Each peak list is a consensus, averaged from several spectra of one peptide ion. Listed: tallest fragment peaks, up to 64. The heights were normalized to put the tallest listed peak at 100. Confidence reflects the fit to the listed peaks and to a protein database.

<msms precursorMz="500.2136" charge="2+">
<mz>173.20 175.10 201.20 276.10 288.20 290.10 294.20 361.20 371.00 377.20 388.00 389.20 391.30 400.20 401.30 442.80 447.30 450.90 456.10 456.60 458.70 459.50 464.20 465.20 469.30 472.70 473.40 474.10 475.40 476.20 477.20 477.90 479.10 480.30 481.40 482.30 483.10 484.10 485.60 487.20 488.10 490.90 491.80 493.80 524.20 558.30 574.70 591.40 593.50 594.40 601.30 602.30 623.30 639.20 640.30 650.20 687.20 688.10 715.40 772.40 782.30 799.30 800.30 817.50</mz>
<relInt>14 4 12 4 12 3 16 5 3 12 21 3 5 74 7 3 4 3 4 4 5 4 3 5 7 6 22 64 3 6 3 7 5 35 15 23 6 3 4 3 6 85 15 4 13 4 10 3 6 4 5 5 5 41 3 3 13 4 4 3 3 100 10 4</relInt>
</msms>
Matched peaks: 175.10 y_1 +R | 290.10 y_2 +D | 377.20 y_3 +S | 524.20 y_4 +F | 639.20 y_5 +D | 799.30 y_6 +C[+57.0215] | 400.20 y_6 2+ | 201.20 b_2 +SL | 361.20 b_3 +C[+57.0215] | 476.20 b_4 +D | 623.30 b_5 +F | 782.30 y_6-NH3 | 173.20 a_2 | 490.90 precursor-H2O 2+ | 640.30 y_5 isotope | 800.30 y_6 isotope
Candidates:
1) SLC[+57.0215]DFSDR	99%
PTMs: carbamidomethylation on C3
Chemical formula: C40H62N12O16S
Monoisotopic mass: 998.4127 Da
Explained intensity: 49%
Backbone bonds with an ion: 6 of 7
Protein match: Nucleoporin nup189 (nup189, Q9UTK4)
Organism: Schizosaccharomyces pombe

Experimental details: Derived from Schizosaccharomyces pombe. The technique used to fragment the peptides was CID. MS2 resolution: low (0.5 m/z tolerance).